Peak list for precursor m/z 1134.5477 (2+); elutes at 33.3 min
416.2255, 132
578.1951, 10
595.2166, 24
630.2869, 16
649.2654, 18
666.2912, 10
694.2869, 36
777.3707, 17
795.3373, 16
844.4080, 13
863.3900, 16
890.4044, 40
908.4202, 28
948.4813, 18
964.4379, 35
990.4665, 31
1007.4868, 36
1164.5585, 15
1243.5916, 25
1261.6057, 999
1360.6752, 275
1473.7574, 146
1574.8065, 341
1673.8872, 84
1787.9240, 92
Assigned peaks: 416.2255 is y4; 578.1951 is b5-NH3; 595.2166 is b5; 630.2869 is b6-CH4SO; 666.2912 is a6; 694.2869 is b6; 795.3373 is b7; 863.3900 is y9; 890.4044 is b8-H2O; 908.4202 is b8; 964.4379 is y10; 990.4665 is b9-NH3; 1007.4868 is b9; 1164.5585 is y12; 1243.5916 is y13-H2O; 1261.6057 is y13; 1360.6752 is y14; 1473.7574 is y15; 1574.8065 is y16; 1673.8872 is y17; 1787.9240 is y18
Putative peptide: FM[Oxidation]DANVTLVPSITSSSADPSGR (confidence 90%)
Share of listed intensity explained: 97% | Stretches of unproven order: F1-A4, S11-I12, S14-D18, P19-R22

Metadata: Material from Arabidopsis thaliana was analysed. Recorded for this sample: material: rosette leaf, StrepTactin affinity eluate. Digest: trypsin. Instrument used: Q Exactive.